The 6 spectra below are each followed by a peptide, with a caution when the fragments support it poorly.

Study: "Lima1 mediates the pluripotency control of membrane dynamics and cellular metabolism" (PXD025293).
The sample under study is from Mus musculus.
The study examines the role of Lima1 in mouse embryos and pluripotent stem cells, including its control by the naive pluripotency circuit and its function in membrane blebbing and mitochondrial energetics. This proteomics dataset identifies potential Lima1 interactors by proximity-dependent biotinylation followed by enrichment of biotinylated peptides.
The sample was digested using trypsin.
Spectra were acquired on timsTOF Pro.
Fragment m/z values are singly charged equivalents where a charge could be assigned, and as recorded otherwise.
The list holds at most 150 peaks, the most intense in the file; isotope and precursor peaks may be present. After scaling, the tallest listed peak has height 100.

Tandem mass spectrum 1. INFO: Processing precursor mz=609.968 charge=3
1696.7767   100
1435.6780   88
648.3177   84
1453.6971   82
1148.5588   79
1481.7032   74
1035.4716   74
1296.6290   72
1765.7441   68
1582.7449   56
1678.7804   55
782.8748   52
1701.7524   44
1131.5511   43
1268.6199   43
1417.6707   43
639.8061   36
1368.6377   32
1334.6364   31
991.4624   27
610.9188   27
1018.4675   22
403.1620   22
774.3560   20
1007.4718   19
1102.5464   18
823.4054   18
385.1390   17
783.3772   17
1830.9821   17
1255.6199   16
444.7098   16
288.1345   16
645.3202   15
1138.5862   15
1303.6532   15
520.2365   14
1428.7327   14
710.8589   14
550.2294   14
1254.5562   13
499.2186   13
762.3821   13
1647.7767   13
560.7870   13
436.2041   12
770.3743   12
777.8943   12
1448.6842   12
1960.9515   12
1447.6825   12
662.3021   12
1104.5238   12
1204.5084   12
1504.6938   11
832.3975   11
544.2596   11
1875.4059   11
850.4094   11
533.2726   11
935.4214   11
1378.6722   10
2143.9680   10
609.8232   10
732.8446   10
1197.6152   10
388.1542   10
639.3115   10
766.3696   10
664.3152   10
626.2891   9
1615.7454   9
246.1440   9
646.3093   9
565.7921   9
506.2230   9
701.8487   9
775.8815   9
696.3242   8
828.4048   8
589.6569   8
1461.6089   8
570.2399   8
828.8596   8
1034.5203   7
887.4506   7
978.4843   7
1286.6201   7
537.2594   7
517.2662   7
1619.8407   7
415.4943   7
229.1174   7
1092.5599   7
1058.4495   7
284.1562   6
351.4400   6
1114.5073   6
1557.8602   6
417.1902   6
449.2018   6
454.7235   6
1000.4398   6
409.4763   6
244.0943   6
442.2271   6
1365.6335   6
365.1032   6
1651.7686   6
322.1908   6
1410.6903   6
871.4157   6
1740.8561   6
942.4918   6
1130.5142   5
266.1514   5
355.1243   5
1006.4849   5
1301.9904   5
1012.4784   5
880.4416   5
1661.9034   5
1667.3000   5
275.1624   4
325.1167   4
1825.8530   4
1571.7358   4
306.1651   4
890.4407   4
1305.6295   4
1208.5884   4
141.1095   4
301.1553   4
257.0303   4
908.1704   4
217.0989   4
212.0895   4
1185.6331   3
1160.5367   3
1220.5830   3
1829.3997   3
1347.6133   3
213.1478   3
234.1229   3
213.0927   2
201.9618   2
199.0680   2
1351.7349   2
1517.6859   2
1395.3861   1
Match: FNGGGHINHTIFWTNL, probability 0.40
Observed mass: 1826.882 Da
Fragment ions:
y2-NH3 229.1174
a2 234.1229
y2 246.1440
y4 533.2726
b6 570.2399
b12-H2O++ 639.3115
b12-NH3++ 639.8061
b12++ 648.3177
b13-NH3++ 732.8446
b14-H2O++ 782.8748
b14-H2O++ isotope 783.3772
y15-NH3++ 832.3975
a10 1007.4718
b10 1035.4716
b11 1148.5588
y11-NH3 1378.6722
b13 1481.7032
b14 1582.7449
b15-H2O 1678.7804
b15 1696.7767

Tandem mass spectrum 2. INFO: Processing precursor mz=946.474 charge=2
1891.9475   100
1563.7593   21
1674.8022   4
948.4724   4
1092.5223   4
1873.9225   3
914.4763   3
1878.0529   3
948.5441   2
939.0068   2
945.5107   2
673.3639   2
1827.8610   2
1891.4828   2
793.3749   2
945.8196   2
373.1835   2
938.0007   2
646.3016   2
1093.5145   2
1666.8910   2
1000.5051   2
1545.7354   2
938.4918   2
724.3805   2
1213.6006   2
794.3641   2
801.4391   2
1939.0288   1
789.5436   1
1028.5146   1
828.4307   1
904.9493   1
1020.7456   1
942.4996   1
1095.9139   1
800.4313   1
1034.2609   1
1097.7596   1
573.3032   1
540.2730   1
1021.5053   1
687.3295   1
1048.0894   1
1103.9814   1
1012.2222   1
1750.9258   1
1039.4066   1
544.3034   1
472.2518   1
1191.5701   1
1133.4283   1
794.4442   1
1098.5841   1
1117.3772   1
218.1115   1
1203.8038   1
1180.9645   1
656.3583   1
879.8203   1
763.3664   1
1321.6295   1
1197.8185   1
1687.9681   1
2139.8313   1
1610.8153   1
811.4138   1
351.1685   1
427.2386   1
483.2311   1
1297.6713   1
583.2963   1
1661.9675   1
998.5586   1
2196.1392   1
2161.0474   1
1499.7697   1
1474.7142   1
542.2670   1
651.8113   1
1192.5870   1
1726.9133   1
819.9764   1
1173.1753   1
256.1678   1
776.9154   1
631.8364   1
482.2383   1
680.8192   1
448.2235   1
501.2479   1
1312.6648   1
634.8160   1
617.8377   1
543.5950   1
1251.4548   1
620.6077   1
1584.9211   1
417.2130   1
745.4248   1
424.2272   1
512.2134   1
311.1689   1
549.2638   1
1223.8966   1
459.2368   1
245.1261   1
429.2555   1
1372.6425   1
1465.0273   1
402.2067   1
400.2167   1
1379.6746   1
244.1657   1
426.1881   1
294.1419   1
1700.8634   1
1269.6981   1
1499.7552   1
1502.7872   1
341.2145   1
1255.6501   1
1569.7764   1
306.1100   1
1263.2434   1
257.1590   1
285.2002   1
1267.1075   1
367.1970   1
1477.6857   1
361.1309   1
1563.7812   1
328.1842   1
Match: LSQPFQVAEVFTGHM(+15.99)GK, probability 0.85
Mods: oxidation on M15 | Backbone bonds with an ion: 8 of 16 | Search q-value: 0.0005 | Protein match: ATP synthase F(1) complex catalytic subunit beta, mitochondrial (Atp5f1b, P56480) | Observed mass: 1890.933 Da | Cleavage: one end was not made by the enzyme | Order taken from the database: L1-Q3, P4-F5, A8-E9, T12-H14, M15-K17
Fragment ions:
b3-H2O 311.1689
y3 351.1685
y4-CH4SO 424.2272
b5 573.3032
y6 646.3016
y12-NH3++ 651.8113
y7 793.3749
b7 800.4313
p-CH4SO++ 914.4763
b9 1000.5051
y10-CH4SO 1028.5146
y10 1092.5223
y11 1191.5701
y12-CH4SO 1255.6501
y14-CH4SO 1499.7697
y14-H2O 1545.7354
y14 1563.7593
y15-NH3 1674.8022
p 1891.9475

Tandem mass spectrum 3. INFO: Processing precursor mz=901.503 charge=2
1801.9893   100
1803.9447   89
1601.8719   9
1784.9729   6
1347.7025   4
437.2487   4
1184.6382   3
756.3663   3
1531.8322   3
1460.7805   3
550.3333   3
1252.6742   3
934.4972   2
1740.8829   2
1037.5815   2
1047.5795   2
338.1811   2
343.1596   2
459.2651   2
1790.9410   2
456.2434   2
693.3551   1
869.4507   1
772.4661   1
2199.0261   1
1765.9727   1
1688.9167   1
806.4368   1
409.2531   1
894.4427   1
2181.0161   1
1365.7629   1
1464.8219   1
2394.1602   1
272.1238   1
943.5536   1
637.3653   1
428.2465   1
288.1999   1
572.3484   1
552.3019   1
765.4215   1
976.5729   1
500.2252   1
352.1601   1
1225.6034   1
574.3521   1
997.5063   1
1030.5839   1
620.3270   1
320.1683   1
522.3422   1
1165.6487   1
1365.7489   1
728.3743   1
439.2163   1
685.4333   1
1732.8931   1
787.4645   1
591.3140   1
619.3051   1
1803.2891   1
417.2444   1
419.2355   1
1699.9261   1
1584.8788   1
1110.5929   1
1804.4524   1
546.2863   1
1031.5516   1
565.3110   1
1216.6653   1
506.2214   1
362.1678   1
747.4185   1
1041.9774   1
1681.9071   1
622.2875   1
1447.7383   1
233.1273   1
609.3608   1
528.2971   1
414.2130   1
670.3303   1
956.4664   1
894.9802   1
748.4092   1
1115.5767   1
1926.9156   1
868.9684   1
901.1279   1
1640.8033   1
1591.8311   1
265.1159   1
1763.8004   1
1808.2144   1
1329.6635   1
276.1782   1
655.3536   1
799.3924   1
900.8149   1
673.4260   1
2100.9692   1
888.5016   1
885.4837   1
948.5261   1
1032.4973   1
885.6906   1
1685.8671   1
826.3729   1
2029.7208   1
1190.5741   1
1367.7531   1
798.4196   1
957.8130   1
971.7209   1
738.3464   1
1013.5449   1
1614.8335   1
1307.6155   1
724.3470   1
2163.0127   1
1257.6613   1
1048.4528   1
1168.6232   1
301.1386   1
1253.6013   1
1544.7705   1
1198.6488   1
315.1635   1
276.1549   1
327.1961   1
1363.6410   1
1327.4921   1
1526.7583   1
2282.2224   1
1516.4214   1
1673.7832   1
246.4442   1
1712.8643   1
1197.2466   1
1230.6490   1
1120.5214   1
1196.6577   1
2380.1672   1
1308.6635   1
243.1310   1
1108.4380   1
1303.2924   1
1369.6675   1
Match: LSHVISQHQSLLGNIR, probability 0.90
Mods: none | Backbone bonds with an ion: 12 of 15 | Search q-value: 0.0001 | Protein match: ATP synthase F(1) complex subunit alpha, mitochondrial (Atp5f1a, Q03265) | Observed mass: 1800.991 Da | Cleavage: one end was not made by the enzyme | Order taken from the database: H8-Q9, G13-N14, I15-R16
Fragment ions:
y2 288.1999
b3-H2O 320.1683
b3 338.1811
a4 409.2531
b4-H2O 419.2355
b4 437.2487
y4 459.2651
a5 522.3422
b5 550.3333
y5 572.3484
b6 637.3653
y6 685.4333
b7-H2O 747.4185
b7 765.4215
y7 772.4661
y9 1037.5815
y10 1165.6487
b11 1230.6490
y11 1252.6742
y12 1365.7489
y13 1464.8219
y14 1601.8719
y15 1688.9167
p 1801.9893

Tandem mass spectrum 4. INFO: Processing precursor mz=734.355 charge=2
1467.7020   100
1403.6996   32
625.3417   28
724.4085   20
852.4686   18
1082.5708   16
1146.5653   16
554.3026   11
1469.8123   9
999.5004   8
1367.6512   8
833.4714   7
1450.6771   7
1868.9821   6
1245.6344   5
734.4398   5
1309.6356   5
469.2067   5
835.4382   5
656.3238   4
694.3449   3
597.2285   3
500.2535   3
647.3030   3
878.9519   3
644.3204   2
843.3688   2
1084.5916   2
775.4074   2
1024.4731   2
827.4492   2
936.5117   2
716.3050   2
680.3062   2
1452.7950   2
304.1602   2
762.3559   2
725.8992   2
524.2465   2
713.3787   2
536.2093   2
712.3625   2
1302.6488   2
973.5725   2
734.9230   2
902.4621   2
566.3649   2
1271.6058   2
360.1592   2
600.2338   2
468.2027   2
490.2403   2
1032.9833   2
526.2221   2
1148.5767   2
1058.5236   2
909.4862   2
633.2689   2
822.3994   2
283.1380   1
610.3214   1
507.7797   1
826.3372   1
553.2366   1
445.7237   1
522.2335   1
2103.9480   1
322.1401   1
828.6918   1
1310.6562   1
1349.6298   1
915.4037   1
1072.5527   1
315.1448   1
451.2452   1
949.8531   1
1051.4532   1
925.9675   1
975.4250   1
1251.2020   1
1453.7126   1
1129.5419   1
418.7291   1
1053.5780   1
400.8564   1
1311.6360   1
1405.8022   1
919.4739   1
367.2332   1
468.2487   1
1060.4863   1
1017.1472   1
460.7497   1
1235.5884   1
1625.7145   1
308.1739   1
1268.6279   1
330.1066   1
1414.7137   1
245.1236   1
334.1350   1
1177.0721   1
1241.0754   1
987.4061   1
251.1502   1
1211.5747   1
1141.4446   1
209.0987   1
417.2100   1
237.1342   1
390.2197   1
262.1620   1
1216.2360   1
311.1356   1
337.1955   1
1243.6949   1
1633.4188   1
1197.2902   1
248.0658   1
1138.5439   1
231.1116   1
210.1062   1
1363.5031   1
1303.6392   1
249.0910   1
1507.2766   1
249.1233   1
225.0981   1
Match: TGYFM(+15.99)QVAHLER, probability 0.99
Mods: oxidation on M5 | Backbone bonds with an ion: 10 of 11 | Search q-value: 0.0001 | Protein match: ATP-dependent RNA helicase DHX15 (Dhx15, O35286) | Observed mass: 1466.695 Da | Cleavage: one end was not made by the enzyme | Order taken from the database: T1-G2
Fragment ions:
y2 304.1602
b3 322.1401
b4 469.2067
y8++ 500.2535
int FM(+15.99)QV 522.2335
y4 554.3026
y5 625.3417
b11++ 647.3030
b6-CH4SO 680.3062
y6 724.4085
b7-NH3 826.3372
y7-NH3 835.4382
b7 843.3688
y7 852.4686
y8 999.5004
b9 1051.4532
y9-CH4SO 1082.5708
y9-NH3 1129.5419
y9 1146.5653
y10-CH4SO 1245.6344
y11-CH4SO 1302.6488
y10 1309.6356
y11-NH3 1349.6298
p 1467.7020

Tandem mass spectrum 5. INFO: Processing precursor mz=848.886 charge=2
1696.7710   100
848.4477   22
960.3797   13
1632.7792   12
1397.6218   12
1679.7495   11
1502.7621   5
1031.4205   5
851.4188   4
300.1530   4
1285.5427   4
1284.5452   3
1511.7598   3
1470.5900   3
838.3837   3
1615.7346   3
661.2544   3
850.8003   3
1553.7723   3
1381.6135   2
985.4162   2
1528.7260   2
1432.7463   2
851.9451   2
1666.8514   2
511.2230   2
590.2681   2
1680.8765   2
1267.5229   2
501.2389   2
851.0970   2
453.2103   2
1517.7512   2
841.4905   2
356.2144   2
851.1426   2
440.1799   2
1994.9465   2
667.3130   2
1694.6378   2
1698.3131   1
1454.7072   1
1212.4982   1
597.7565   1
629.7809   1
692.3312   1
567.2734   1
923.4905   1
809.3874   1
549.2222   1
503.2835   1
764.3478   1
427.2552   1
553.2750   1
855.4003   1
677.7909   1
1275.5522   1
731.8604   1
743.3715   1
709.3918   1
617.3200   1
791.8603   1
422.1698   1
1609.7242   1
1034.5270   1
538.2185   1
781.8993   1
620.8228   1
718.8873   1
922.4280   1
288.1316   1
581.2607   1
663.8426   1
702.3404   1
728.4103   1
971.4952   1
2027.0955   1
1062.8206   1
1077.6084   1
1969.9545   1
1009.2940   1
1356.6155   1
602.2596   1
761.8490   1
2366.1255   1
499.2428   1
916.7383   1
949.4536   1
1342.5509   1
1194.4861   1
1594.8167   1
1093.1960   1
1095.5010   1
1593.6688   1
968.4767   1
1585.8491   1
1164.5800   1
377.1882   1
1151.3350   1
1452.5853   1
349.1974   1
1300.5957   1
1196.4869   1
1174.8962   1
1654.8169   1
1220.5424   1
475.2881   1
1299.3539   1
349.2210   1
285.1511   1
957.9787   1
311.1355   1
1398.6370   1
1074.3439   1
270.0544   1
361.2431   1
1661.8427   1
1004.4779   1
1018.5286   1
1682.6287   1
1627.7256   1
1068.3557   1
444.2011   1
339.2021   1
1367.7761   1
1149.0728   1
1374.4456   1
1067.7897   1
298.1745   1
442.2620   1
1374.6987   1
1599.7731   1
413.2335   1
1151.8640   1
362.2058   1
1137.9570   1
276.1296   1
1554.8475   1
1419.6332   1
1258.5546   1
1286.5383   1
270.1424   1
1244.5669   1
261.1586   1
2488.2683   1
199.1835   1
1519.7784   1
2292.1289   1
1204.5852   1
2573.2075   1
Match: DAILGNQM(+15.99)FTHYDR, probability 0.75
Observed mass: 1695.757 Da
Fragment ions:
b3 300.1530
b4 413.2335
y3 453.2103
b6-NH3 567.2734
y4 590.2681
y6 838.3837
y7 985.4162
y10-CH4SO 1220.5424
b11 1244.5669
y10-NH3 1267.5229
y10 1284.5452
y10 isotope 1285.5427
y10 2nd isotope 1286.5383
y11 1397.6218
y11 isotope 1398.6370
y13-CH4SO 1517.7512
p 1696.7710

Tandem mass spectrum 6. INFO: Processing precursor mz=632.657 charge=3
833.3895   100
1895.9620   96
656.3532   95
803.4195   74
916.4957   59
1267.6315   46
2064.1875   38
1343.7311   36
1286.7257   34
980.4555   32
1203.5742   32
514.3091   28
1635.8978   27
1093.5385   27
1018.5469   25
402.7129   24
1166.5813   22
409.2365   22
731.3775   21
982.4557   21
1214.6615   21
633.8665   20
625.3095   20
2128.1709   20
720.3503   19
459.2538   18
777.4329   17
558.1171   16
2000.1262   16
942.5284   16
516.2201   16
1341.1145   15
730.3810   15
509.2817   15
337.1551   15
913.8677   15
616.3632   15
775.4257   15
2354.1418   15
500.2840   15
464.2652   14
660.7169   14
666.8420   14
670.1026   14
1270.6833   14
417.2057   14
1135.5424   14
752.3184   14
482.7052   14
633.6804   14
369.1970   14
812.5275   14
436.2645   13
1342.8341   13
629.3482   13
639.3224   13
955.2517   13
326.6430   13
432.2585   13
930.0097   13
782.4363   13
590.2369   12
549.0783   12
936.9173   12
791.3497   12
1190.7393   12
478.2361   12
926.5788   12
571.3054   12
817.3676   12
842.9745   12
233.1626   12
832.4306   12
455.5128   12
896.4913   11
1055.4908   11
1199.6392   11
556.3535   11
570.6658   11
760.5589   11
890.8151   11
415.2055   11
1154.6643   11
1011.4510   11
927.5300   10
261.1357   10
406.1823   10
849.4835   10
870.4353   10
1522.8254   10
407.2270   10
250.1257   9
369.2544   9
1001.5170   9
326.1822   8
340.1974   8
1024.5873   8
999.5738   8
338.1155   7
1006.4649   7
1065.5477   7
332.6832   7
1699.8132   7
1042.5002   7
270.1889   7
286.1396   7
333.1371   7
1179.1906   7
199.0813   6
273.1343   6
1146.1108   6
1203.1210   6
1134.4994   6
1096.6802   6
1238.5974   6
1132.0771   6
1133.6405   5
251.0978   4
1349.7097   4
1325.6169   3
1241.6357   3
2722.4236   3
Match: RPPSAFFLFCSENRPK, probability 0.99
Mods: none | Backbone bonds with an ion: 8 of 15 | Protein match: High mobility group protein B2 (Hmgb2, P30681) | Observed mass: 1894.949 Da | Order taken from the database: P2-A5, S11-E12, N13-K16
Fragment ions:
int FCS 338.1155
y7++ 417.2057
b5 509.2817
y4 514.3091
b6-NH3 639.3224
b6 656.3532
y6 730.3810
a7 775.4257
b7 803.4195
y7 833.3895
y15++ 870.4353
b8 916.4957
y8 980.4555
y9 1093.5385
b10 1166.5813
p 1895.9620